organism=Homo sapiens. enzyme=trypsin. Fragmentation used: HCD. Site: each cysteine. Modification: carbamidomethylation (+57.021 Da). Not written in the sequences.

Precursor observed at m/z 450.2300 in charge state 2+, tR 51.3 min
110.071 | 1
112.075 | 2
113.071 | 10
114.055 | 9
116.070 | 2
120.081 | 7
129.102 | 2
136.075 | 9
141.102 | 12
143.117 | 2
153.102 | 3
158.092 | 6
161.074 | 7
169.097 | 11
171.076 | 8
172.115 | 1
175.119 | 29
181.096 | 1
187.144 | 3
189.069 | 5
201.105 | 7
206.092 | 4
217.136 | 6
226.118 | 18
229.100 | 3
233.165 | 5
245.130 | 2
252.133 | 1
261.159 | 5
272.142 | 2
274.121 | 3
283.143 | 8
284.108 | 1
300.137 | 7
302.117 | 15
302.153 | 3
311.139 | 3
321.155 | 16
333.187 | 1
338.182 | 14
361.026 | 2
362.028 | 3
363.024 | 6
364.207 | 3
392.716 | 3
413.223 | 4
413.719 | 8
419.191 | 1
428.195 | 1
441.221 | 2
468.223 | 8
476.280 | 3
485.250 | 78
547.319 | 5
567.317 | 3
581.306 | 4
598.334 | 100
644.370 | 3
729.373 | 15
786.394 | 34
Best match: [Acetyl]-AGMIFYR
Match confidence: 0.90
Theoretical neutral mass: 898.4371 Da
Species: Homo sapiens
Precursor neutral mass: 898.445 Da
Order not shown by the fragments: none
Assignments:
ion	m/z
b1	114.055
imm F	120.081
imm Y	136.075
y1-NH3	158.092
internal GM-CO	161.074
b2	171.076
y1	175.119
internal GM	189.069
internal MI-CO	217.136
internal IF-CO	233.165
internal MI	245.130
internal IF	261.159
a3	274.121
internal FY-CO	283.143
b3-H2O	284.108
b3	302.117
internal GMI	302.153
internal FY	311.139
y2-NH3	321.155
y2	338.182
parent-H2O^2	441.221
y3-NH3	468.223
y3	485.250
y4-NH3	581.306
y4	598.334
y5	729.373
y6	786.394